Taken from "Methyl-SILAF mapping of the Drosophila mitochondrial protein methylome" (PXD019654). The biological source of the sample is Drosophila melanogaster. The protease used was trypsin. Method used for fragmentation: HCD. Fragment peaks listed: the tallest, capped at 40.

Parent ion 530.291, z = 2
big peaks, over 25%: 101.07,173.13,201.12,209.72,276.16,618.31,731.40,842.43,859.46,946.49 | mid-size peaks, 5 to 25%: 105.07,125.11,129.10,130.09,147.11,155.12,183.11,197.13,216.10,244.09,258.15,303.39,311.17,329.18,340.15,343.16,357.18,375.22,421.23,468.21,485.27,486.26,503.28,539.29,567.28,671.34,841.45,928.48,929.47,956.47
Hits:
1. LSQLDQVEK, 99%
Modified residues: none
Chemical formula: C45H78N12O17
Theoretical neutral mass: 1058.5608 Da
Intensity explained: 86%
Observed mass: 1058.567 Da
Stretches of unproven order: none
Ion assignments: 946.49 y_8, 731.40 y_6, 618.31 y_5, 101.07 immonium Q, 859.46 y_7, 173.13 a_2, 842.43 y_7-NH3, 201.12 b_2, 276.16 y_2, 216.10 int SQ, 503.28 y_4, 357.18 int QLD, 147.11 y_1, 375.22 y_3, 421.23 y_7-H2O^2, 244.09 int DQ, 258.15 y_2-H2O, 311.17 b_3-H2O, 928.48 y_8-H2O, 329.18 b_3, 486.26 y_4-NH3, 130.09 y_1-NH3, 929.47 y_8-NH3, 841.45 y_7-H2O, 129.10 y_1-H2O, 343.16 int DQV, 539.29 b_5-H2O, 183.11 b_2-H2O, 485.27 y_4-H2O